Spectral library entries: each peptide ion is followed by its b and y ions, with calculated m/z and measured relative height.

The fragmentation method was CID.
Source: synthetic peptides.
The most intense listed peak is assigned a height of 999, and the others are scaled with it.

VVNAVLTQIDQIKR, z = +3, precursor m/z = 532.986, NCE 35
(175.119,2) "y1", (199.144,59) "b2",
(208.653,1) "y3++", (272.682,2) "y4++",
(303.214,1) "y2", (313.187,22) "b3",
(330.195,2) "y5++", (384.224,26) "b4",
(386.737,4) "y6++", (416.298,3) "y3",
(450.767,9) "y7++", (483.293,21) "b5",
(501.291,40) "y8++", (544.357,4) "y4",
(557.833,102) "y9++", (596.377,8) "b6",
(607.367,115) "y10++", (642.885,83) "y11++",
(659.383,1) "y5", (697.424,2) "b7",
(699.907,999) "y12++", (711.919,3) "b13++",
(749.441,55) "y13++", (772.468,1) "y6",
(825.483,1) "b8", (900.526,1) "y7",
(938.567,1) "b9", (1001.574,1) "y8",
(1053.594,1) "b10", (1114.658,1) "y9"

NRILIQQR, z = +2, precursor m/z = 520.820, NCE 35
(175.119,228) "y1", (249.163,4) "b4++",
(271.151,315) "b2", (303.178,99) "y2",
(305.705,11) "b5++", (329.206,2) "y5++",
(369.735,46) "b6++", (384.235,79) "b3",
(431.236,316) "y3", (433.764,27) "b7++",
(463.798,104) "y7++", (497.319,415) "b4",
(544.320,447) "y4", (610.404,699) "b5",
(657.404,768) "y5", (738.462,504) "b6",
(770.488,999) "y6", (866.521,489) "b7"

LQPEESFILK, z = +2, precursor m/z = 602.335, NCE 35
(242.150,229) "b2", (260.197,2) "y2",
(339.203,1) "b3", (373.281,1) "y3",
(468.245,1) "b4", (481.763,181) "y8++",
(520.349,2) "y4", (545.793,5) "y9++",
(607.381,1) "y5", (684.320,2) "b6",
(736.424,5) "y6", (831.388,1) "b7",
(865.467,3) "y7", (944.472,7) "b8",
(962.519,999) "y8", (1057.556,3) "b9",
(1090.578,1) "y9"

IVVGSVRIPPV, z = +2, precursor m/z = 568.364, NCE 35
(213.160,89) "b2", (215.139,93) "y2",
(291.192,1) "y5++", (312.192,584) "y3",
(312.228,584) "b3", (356.229,1) "b7++",
(369.250,11) "b4", (384.242,4) "y7++",
(412.753,10) "y8++", (412.771,10) "b8++",
(425.276,100) "y4", (456.282,15) "b5",
(461.298,52) "b9++", (462.287,287) "y9++",
(509.824,80) "b10++", (511.821,16) "y10++",
(555.350,15) "b6", (581.377,55) "y5",
(680.445,49) "y6", (711.451,139) "b7",
(767.477,44) "y7", (824.499,999) "y8",
(824.535,999) "b8", (921.588,17) "b9",
(923.567,333) "y9", (1018.641,4) "b10",
(1022.636,5) "y10"

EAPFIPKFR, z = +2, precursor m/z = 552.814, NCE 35
(175.119,6) "y1", (201.087,7) "b2",
(274.171,1) "y4++", (298.140,2) "b3",
(322.187,7) "y2", (392.224,1) "b7++",
(404.247,4) "y6++", (445.208,16) "b4",
(450.282,7) "y3", (452.774,999) "y7++",
(465.758,1) "b8++", (488.292,98) "y8++",
(547.335,282) "y4", (558.292,3) "b5",
(655.345,2) "b6", (660.419,40) "y5",
(807.488,22) "y6", (904.540,40) "y7",
(930.508,4) "b8", (975.577,1) "y8"

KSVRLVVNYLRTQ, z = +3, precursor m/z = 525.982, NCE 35
(147.076,1) "y1", (158.105,1) "b3++",
(202.616,1) "y3++", (216.134,5) "b2",
(236.156,3) "b4++", (248.124,21) "y2",
(259.158,8) "y4++", (315.203,3) "b3",
(342.232,2) "b6++", (397.711,23) "y6++",
(404.225,152) "y3", (448.787,54) "b8++",
(471.304,30) "b4", (496.780,8) "y8++",
(517.309,333) "y4", (530.319,59) "b9++",
(553.322,5) "y9++", (584.388,17) "b5",
(586.861,29) "b10++", (631.372,22) "y10++",
(680.373,468) "y5", (680.907,468) "y11++",
(683.456,69) "b6", (715.436,101) "b12++",
(724.423,999) "y12++", (782.525,66) "b7",
(794.416,257) "y6", (893.484,60) "y7",
(896.568,23) "b8", (992.552,4) "y8",
(1059.631,4) "b9", (1105.636,3) "y9",
(1172.715,1) "b10"

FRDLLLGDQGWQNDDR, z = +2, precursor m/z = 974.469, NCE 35
(290.146,25) "y2", (304.177,19) "b2",
(405.173,15) "y3", (419.204,83) "b3",
(509.720,12) "y8++", (519.216,23) "y4",
(532.288,38) "b4", (558.296,11) "b10++",
(567.234,3) "y9++", (645.372,60) "b5",
(647.274,19) "y5", (651.336,23) "b11++",
(715.365,65) "b12++", (758.456,110) "b6",
(765.371,37) "y13++", (772.386,75) "b13++",
(815.477,42) "b7", (829.900,37) "b14++",
(833.354,92) "y6", (890.375,93) "y7",
(900.935,135) "y15++", (930.504,999) "b8",
(1018.434,372) "y8", (1058.563,64) "b9",
(1115.584,54) "b10", (1133.461,27) "y9",
(1190.482,124) "y10", (1301.664,41) "b11",
(1303.566,80) "y11", (1416.650,33) "y12",
(1429.722,17) "b12", (1529.734,84) "y13",
(1543.765,9) "b13", (1644.761,53) "y14",
(1658.792,287) "b14", (1773.819,203) "b15",
(1800.862,20) "y15"